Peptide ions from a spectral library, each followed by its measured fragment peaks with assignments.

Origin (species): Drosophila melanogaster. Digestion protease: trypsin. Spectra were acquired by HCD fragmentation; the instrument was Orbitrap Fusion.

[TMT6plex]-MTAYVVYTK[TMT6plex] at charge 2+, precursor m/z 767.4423
mz: 1378.758 | intensity: 13.7
mz: 1376.750 | intensity: 17.8
mz: 1375.750 | intensity: 8.5
mz: 1358.736 | intensity: 2.0
mz: 1304.713 | intensity: 4.8
mz: 1176.621 | intensity: 2.4
mz: 1173.672 | intensity: 11.1 | ion: y8
mz: 1158.607 | intensity: 3.5 | ion: b8
mz: 1072.624 | intensity: 9.3 | ion: y7
mz: 1057.559 | intensity: 11.0 | ion: b7
mz: 1029.564 | intensity: 2.3 | ion: a7
mz: 1001.587 | intensity: 13.7 | ion: y6
mz: 894.496 | intensity: 35.6 | ion: b6
mz: 866.501 | intensity: 3.2 | ion: a6
mz: 838.524 | intensity: 19.5 | ion: y5
mz: 814.426 | intensity: 3.3
mz: 795.427 | intensity: 56.3 | ion: b5
mz: 758.934 | intensity: 6.1 | ion: prec-NH3++
mz: 758.436 | intensity: 5.2 | ion: prec-H2O++
mz: 745.428 | intensity: 5.5
mz: 739.455 | intensity: 37.6 | ion: y4
mz: 717.398 | intensity: 2.7
mz: 696.359 | intensity: 63.6 | ion: b4
mz: 686.367 | intensity: 2.0
mz: 668.364 | intensity: 14.5 | ion: a4
mz: 664.362 | intensity: 2.5
mz: 657.414 | intensity: 5.9
mz: 640.387 | intensity: 47.1 | ion: y3
mz: 615.330 | intensity: 3.4
mz: 533.295 | intensity: 42.1 | ion: b3
mz: 515.284 | intensity: 3.6 | ion: b3-H2O
mz: 505.300 | intensity: 10.1 | ion: a3
mz: 489.269 | intensity: 4.3
mz: 477.323 | intensity: 32.1 | ion: y2
mz: 473.328 | intensity: 11.3
mz: 462.258 | intensity: 29.1 | ion: b2
mz: 461.274 | intensity: 2.1
mz: 444.248 | intensity: 2.3 | ion: b2-H2O
mz: 435.223 | intensity: 4.5 | ion: internal TAYV
mz: 434.263 | intensity: 6.2 | ion: a2
mz: 433.297 | intensity: 1.9
mz: 418.232 | intensity: 5.7
mz: 376.276 | intensity: 36.9 | ion: y1
mz: 361.210 | intensity: 31.6 | ion: b1
mz: 360.244 | intensity: 2.3
mz: 343.254 | intensity: 3.8
mz: 336.155 | intensity: 5.7 | ion: internal TAY
mz: 334.176 | intensity: 2.6 | ion: internal AYV
mz: 333.216 | intensity: 18.2 | ion: a1
mz: 315.259 | intensity: 2.9
mz: 313.244 | intensity: 1.8
mz: 301.207 | intensity: 2.4
mz: 273.212 | intensity: 2.5
mz: 263.139 | intensity: 3.1 | ion: internal YV
mz: 248.181 | intensity: 4.9
mz: 230.170 | intensity: 100.0 | ion: tag ion
mz: 229.167 | intensity: 2.7
mz: 188.160 | intensity: 7.2
mz: 186.153 | intensity: 3.6
mz: 176.160 | intensity: 5.2
mz: 175.156 | intensity: 3.1
mz: 175.119 | intensity: 5.9
mz: 173.150 | intensity: 3.7
mz: 136.076 | intensity: 4.9 | ion: immonium Y
Conf.: 0.99

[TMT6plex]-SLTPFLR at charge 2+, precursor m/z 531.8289
mz: 907.533 | intensity: 100.0
mz: 905.526 | intensity: 65.5
mz: 904.526 | intensity: 42.7
mz: 890.509 | intensity: 8.4
mz: 888.540 | intensity: 14.3 | ion: b6
mz: 887.501 | intensity: 4.5
mz: 863.507 | intensity: 10.2
mz: 861.500 | intensity: 6.3
mz: 860.545 | intensity: 11.2 | ion: a6
mz: 860.499 | intensity: 3.8
mz: 833.489 | intensity: 27.4
mz: 789.463 | intensity: 2.5
mz: 775.456 | intensity: 84.8 | ion: b5
mz: 747.461 | intensity: 41.5 | ion: a5
mz: 746.457 | intensity: 18.2 | ion: y6
mz: 731.431 | intensity: 5.7
mz: 703.436 | intensity: 3.6
mz: 633.372 | intensity: 13.1 | ion: y5
mz: 628.387 | intensity: 4.2 | ion: b4
mz: 616.346 | intensity: 3.9 | ion: y5-NH3
mz: 610.377 | intensity: 4.2 | ion: b4-H2O
mz: 589.346 | intensity: 5.2
mz: 584.360 | intensity: 3.3
mz: 566.386 | intensity: 3.5
mz: 529.319 | intensity: 6.2
mz: 522.825 | intensity: 12.7 | ion: prec-H2O++
mz: 516.824 | intensity: 3.3
mz: 515.298 | intensity: 32.4 | ion: y4-NH3
mz: 513.324 | intensity: 30.2 | ion: b3-H2O
mz: 509.816 | intensity: 33.1
mz: 503.339 | intensity: 10.5 | ion: a3
mz: 487.343 | intensity: 3.8
mz: 487.308 | intensity: 17.2
mz: 472.292 | intensity: 4.1
mz: 430.286 | intensity: 34.2 | ion: b2
mz: 418.245 | intensity: 4.8 | ion: y3-NH3
mz: 412.276 | intensity: 2.9 | ion: b2-H2O
mz: 402.291 | intensity: 10.2 | ion: a2
mz: 376.276 | intensity: 4.8
mz: 375.239 | intensity: 2.8
mz: 358.213 | intensity: 8.1 | ion: internal PFL
mz: 346.176 | intensity: 2.3 | ion: internal TPF
mz: 317.202 | intensity: 25.3 | ion: b1
mz: 314.697 | intensity: 5.3
mz: 305.692 | intensity: 11.0
mz: 300.700 | intensity: 2.4
mz: 289.207 | intensity: 9.6 | ion: a1
mz: 288.203 | intensity: 6.8 | ion: y2
mz: 271.177 | intensity: 24.1 | ion: y2-NH3
mz: 266.171 | intensity: 2.5
mz: 257.165 | intensity: 2.5
mz: 245.129 | intensity: 14.8 | ion: internal PF
mz: 230.170 | intensity: 41.9 | ion: tag ion
mz: 228.171 | intensity: 3.0
mz: 217.134 | intensity: 10.6 | ion: internal PF-CO
mz: 188.160 | intensity: 3.8
mz: 186.153 | intensity: 4.4
mz: 176.160 | intensity: 2.2
mz: 175.119 | intensity: 97.3 | ion: y1
mz: 173.150 | intensity: 3.3
mz: 158.093 | intensity: 15.9 | ion: y1-NH3
mz: 157.109 | intensity: 2.8 | ion: y1-H2O
mz: 156.113 | intensity: 8.4
mz: 120.081 | intensity: 2.8 | ion: immonium F
Conf.: 0.95

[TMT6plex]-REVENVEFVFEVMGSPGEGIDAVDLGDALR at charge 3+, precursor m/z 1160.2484
mz: 1772.845 | intensity: 8.4 | ion: y18
mz: 1641.806 | intensity: 15.8 | ion: y17
mz: 1607.823 | intensity: 14.2 | ion: b11
mz: 1580.830 | intensity: 9.6 | ion: a11 isotope
mz: 1579.831 | intensity: 7.9 | ion: a11
mz: 1497.752 | intensity: 36.1 | ion: y15
mz: 1450.787 | intensity: 6.6
mz: 1400.698 | intensity: 10.6 | ion: y14
mz: 1331.715 | intensity: 18.0 | ion: b9
mz: 1303.720 | intensity: 17.8 | ion: a9
mz: 1232.645 | intensity: 27.2 | ion: b8
mz: 1214.635 | intensity: 26.3 | ion: y12
mz: 1204.651 | intensity: 8.9 | ion: a8
mz: 1157.614 | intensity: 6.4 | ion: y11
mz: 1085.577 | intensity: 34.4 | ion: b7
mz: 1068.552 | intensity: 7.5
mz: 1058.584 | intensity: 5.5
mz: 1044.531 | intensity: 31.5 | ion: y10
mz: 956.536 | intensity: 6.7 | ion: b6
mz: 929.504 | intensity: 55.0 | ion: y9
mz: 928.540 | intensity: 10.4 | ion: a6
mz: 858.468 | intensity: 11.7 | ion: y8
mz: 857.469 | intensity: 9.5 | ion: b5
mz: 853.951 | intensity: 13.0 | ion: b12++
mz: 840.441 | intensity: 8.6 | ion: b5-NH3
mz: 804.918 | intensity: 75.7 | ion: b11++ isotope
mz: 804.416 | intensity: 67.0 | ion: b11++
mz: 790.419 | intensity: 11.2
mz: 759.398 | intensity: 21.5 | ion: y7
mz: 743.424 | intensity: 8.5 | ion: b4
mz: 739.895 | intensity: 27.8 | ion: b10++
mz: 726.398 | intensity: 7.0 | ion: b4-NH3
mz: 725.899 | intensity: 5.7
mz: 666.361 | intensity: 71.2 | ion: b9++
mz: 656.323 | intensity: 12.1
mz: 652.363 | intensity: 11.2
mz: 644.372 | intensity: 87.6 | ion: y6
mz: 616.826 | intensity: 100.0 | ion: b8++
mz: 602.829 | intensity: 9.5
mz: 569.256 | intensity: 9.2 | ion: internal PGEGID
mz: 543.292 | intensity: 76.2 | ion: b7++
mz: 543.241 | intensity: 5.6
mz: 531.288 | intensity: 11.8 | ion: y5
mz: 529.295 | intensity: 10.3
mz: 464.774 | intensity: 8.2
mz: 454.229 | intensity: 6.7 | ion: internal PGEGI
mz: 429.237 | intensity: 11.2 | ion: b5++
mz: 426.234 | intensity: 9.5
mz: 376.275 | intensity: 7.8
mz: 376.186 | intensity: 9.1 | ion: internal VEF
mz: 359.240 | intensity: 62.2 | ion: y3
mz: 357.176 | intensity: 6.2 | ion: internal GEGI
mz: 341.145 | intensity: 12.8 | ion: internal PGEG
mz: 286.139 | intensity: 6.4 | ion: internal GID
mz: 284.124 | intensity: 10.8 | ion: internal PGE
mz: 277.118 | intensity: 16.1 | ion: internal EF
mz: 247.144 | intensity: 6.4 | ion: internal FV
mz: 244.092 | intensity: 5.3 | ion: internal EN
mz: 230.170 | intensity: 11.9 | ion: tag ion
mz: 229.118 | intensity: 6.3 | ion: internal EV
mz: 219.149 | intensity: 5.7 | ion: internal FV-CO
mz: 175.119 | intensity: 19.5 | ion: y1
mz: 155.081 | intensity: 7.9 | ion: internal PG
mz: 120.081 | intensity: 26.3 | ion: immonium F
Conf.: 0.99